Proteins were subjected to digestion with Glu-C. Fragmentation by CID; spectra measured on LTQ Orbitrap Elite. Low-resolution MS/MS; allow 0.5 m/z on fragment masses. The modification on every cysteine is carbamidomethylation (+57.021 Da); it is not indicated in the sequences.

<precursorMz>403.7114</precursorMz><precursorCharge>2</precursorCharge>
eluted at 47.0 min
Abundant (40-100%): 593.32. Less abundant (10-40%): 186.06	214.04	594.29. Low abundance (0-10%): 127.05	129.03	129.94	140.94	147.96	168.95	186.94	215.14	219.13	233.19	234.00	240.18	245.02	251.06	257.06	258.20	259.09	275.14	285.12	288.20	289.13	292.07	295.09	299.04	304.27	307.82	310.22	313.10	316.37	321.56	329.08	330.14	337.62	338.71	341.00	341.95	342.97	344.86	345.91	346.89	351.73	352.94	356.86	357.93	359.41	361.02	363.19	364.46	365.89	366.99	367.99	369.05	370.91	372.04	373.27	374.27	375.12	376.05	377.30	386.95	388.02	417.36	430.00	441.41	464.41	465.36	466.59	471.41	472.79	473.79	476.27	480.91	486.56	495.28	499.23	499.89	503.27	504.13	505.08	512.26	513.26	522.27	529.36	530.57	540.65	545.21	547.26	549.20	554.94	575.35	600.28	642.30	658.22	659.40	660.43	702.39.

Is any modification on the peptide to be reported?
No modification to report.

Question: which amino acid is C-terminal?
That is glutamate (E).

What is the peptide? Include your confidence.
  NVARAFE: near certain, 99%

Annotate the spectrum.
m/z 147.96: y1
m/z 186.06: a2
m/z 214.04: b2
m/z 285.12: b3
m/z 295.09: y2
m/z 512.26: b5
m/z 513.26: b5 13C
m/z 522.27: y4
m/z 575.35: y5-H2O
m/z 593.32: y5
m/z 594.29: y5 13C
m/z 642.30: b6-NH3
m/z 659.40: b6
m/z 660.43: b6 13C

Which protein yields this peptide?
GTP-binding protein rhb1 (rhb1, O94363), residues 155 to 161.

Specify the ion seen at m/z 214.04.
Peak at m/z 214.04, assigned b2: the first 2 residues (NV), charge 1+.